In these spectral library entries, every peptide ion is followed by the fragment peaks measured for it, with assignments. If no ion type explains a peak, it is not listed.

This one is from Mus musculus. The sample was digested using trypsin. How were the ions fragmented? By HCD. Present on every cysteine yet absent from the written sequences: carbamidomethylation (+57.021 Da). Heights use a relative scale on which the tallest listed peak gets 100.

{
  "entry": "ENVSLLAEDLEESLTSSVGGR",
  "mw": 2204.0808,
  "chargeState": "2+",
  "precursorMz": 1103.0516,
  "peakList": [[175.1193, 25, "y(1)"], [186.1263, 6, "internal-NV-CO"], [199.1807, 21, "internal-LL-CO"], [201.1236, 10, "internal-SL"], [214.1189, 11, "internal-NV"], [215.1389, 8, "internal-LT"], [226.0823, 13, "b(2)-H2O"], [227.1754, 39, "internal-LL"], [243.1336, 27, "internal-LE"], [244.0928, 35, "b(2)"], [289.1623, 29, "y(3)"], [314.2108, 7, "internal-SLL"], [325.1541, 12, "b(3)-H2O"], [343.1642, 14, "b(3)"], [388.2341, 9, "y(4)"], [412.1837, 22, "b(4)-H2O"], [430.1945, 7, "b(4)"], [475.2638, 15, "y(5)"], [525.2676, 23, "b(5)-H2O"], [526.2531, 7, "b(5)-NH3"], [543.2805, 10, "b(5)"], [562.2958, 23, "y(6)"], [638.3550, 9, "b(6)-H2O"], [639.3400, 9, "b(6)-NH3"], [656.3631, 9, "b(6)"], [663.3425, 31, "y(7)"], [727.3995, 7, "b(7)"], [776.4318, 14, "y(8)"], [863.4598, 39, "y(9)"], [992.5034, 38, "y(10)"], [1121.5463, 36, "y(11)"], [1234.6301, 38, "y(12)"], [1349.6582, 48, "y(13)"], [1460.6902, 13, "y(14)-H2O"], [1478.6985, 59, "y(14)"], [1531.7234, 7, "y(15)-H2O"], [1549.7365, 100, "y(15)"], [1644.8075, 6, "y(16)-H2O"], [1662.8236, 57, "y(16)"], [1775.9072, 12, "y(17)"], [1862.9431, 16, "y(18)"]]
}
Chance of being right: 0.99

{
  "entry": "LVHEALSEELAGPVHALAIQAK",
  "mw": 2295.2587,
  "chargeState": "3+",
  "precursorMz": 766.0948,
  "peakList": [[185.1650, 100, "a(2)"], [200.1393, 16, "y(2)-H2O"], [201.1236, 54, "y(2)-NH3"], [213.1599, 55, "b(2)"], [218.1500, 36, "y(2)"], [242.1498, 60, "internal-LAG"], [320.1350, 17, "internal-HEA-H2O"], [329.1821, 20, "y(3)-NH3"], [332.2065, 17, "b(3)-H2O"], [338.1454, 17, "internal-HEA"], [346.1235, 18, "internal-SEE"], [346.2090, 28, "y(3)"], [350.2188, 70, "b(3)"], [372.1780, 22, "internal-EEL"], [426.2599, 54, "y(8) 2+"], [459.2919, 17, "y(4)"], [479.2600, 36, "b(4)"], [530.3292, 25, "y(5)"], [550.2993, 43, "b(5)"], [552.8300, 33, "y(11) 2+"], [643.4163, 33, "y(6)"], [644.8885, 18, "y(13) 2+"], [663.3843, 28, "b(6)"], [695.3787, 39, "y(20) 3+"], [714.4529, 53, "y(7)"], [817.4512, 21, "y(16) 2+"], [851.5127, 48, "y(8)"], [861.4474, 14, "b(8)-H2O"], [879.4563, 15, "b(8)"], [909.5018, 27, "y(18) 2+"], [1008.5010, 44, "b(9)"], [1047.6394, 34, "y(10)"], [1104.6532, 56, "y(11)"], [1174.5995, 25, "b(11)-H2O"], [1175.6847, 43, "y(12)"]]
}
Chance of being right: 0.99

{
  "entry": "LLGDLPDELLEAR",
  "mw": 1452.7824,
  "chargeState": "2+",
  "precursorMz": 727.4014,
  "peakList": [[102.0555, 3, "immonium E"], [158.0920, 2, "y(1)-NH3"], [171.1131, 3, "internal-LG"], [175.1193, 15, "y(1)"], [183.1496, 4, "internal-LP-CO"], [185.0930, 2, "internal-PD-CO"], [199.1806, 73, "a(2)"], [201.1232, 9, "internal-DL-CO"], [211.1437, 3, "internal-LP"], [213.0872, 5, "internal-PD"], [215.1388, 3, "internal-EL-CO"], [227.1754, 33, "b(2)"], [229.1188, 4, "internal-DL"], [243.1336, 3, "internal-EL"], [246.1561, 19, "y(2)"], [284.1989, 4, "b(3)"], [286.1400, 40, "internal-LGD"], [342.1305, 6, "internal-PDE"], [371.2296, 14, "a(4)"], [375.1988, 6, "y(3)"], [381.2148, 3, "b(4)-H2O"], [399.2248, 28, "b(4)"], [455.2141, 6, "internal-LPDE"], [471.7480, 11, "y(8) 2+"], [484.3141, 9, "a(5)"], [488.2856, 5, "y(4)"], [512.3103, 2, "b(5)"], [568.2988, 3, "internal-PDELL"], [601.3675, 10, "y(5)"], [712.3970, 2, "y(6)-H2O"], [730.4113, 22, "y(6)"], [845.4389, 9, "y(7)"], [925.4722, 3, "y(8)-NH3"], [942.4900, 100, "y(8)"], [1055.5745, 21, "y(9)"], [1170.5999, 5, "y(10)"], [1227.6243, 38, "y(11)"], [1340.7157, 3, "y(12)"]]
}
Chance of being right: 0.99